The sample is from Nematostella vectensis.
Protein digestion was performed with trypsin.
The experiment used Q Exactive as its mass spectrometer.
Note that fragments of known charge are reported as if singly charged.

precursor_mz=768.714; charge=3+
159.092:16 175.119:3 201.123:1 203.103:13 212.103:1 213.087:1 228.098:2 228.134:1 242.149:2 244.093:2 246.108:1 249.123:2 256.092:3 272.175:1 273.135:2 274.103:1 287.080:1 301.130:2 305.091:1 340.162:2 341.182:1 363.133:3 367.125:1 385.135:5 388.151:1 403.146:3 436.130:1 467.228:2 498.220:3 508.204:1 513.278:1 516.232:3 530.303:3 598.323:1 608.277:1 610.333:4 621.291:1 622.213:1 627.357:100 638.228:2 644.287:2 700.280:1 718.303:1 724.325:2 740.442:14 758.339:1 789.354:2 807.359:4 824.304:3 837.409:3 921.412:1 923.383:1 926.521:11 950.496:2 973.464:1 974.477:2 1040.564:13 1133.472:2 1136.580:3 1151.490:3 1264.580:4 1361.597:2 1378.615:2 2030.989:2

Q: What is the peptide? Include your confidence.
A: DGTELQYTENINWIPNQLR [99%]

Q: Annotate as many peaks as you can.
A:
* 159.092 = Imm-W
* 175.119 = y1
* 212.103 = internal-PN
* 228.134 = internal-NI
* 242.149 = internal-LQ
* 244.093 = internal-EN
* 246.108 = a3
* 256.092 = b3-H2O
* 273.135 = internal-NW-CO
* 274.103 = b3
* 301.130 = internal-NW
* 340.162 = internal-PNQ
* 385.135 = b4-H2O
* 403.146 = b4
* 498.220 = b5-H2O
* 508.204 = internal-YTEN
* 513.278 = y4-NH3
* 516.232 = b5
* 530.303 = y4
* 610.333 = y5-NH3
* 627.357 = y5
* 644.287 = b6
* 740.442 = y6
* 807.359 = b7
* 926.521 = y7
* 1040.564 = y8
* 1133.472 = b10-H2O
* 1151.490 = b10
* 1264.580 = b11
* 1361.597 = b12-NH3
* 1378.615 = b12